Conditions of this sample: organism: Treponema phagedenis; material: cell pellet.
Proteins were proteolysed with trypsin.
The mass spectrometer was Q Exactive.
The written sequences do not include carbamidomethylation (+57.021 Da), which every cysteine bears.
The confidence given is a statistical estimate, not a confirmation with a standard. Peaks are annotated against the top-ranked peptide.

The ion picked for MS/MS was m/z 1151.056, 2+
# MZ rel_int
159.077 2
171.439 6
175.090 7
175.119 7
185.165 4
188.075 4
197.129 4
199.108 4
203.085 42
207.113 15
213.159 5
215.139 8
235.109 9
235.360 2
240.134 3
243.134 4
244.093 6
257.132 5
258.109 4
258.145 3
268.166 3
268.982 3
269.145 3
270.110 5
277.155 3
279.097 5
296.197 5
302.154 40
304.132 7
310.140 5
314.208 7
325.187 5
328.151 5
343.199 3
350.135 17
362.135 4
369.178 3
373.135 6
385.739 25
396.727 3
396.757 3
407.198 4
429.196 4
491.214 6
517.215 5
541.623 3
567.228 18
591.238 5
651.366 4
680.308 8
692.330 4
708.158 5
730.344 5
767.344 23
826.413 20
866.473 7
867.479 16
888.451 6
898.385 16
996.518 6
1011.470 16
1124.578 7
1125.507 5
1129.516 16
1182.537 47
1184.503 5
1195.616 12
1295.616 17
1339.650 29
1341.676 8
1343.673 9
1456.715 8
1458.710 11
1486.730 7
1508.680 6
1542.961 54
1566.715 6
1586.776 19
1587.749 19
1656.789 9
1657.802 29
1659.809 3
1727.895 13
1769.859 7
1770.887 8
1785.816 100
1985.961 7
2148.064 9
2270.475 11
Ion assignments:
m/z 407.198: y3
m/z 567.228: y4
m/z 680.308: y5
m/z 767.344: y6
m/z 898.385: y7
m/z 1011.470: y8
m/z 1125.507: y9
m/z 1182.537: y10
m/z 1295.616: y11
m/z 1785.816: y15
m/z 203.085: b2
m/z 302.154: b3
m/z 258.145: y2-H2O
m/z 175.090: a2
m/z 296.197: int. VIT-H2O
m/z 310.140: int. PTE-H2O
m/z 314.208: int. VIT
m/z 328.151: int. PTE
m/z 429.196: int. TPTE
m/z 491.214: int. PTEY
Top candidate: AMVITPTEYLGNIMSLCMEK
Confidence: 99%
Chemical formula: C99H165N23O31S4 | Monoisotopic mass: 2300.0925 Da | Explained intensity: 39% | Protein: Elongation factor 4 (lepA, A0A0B7GSE2) | Residues: 409-428 | Order not shown by the fragments: A1-M2, I4-T5, P6-Y9, M18-K20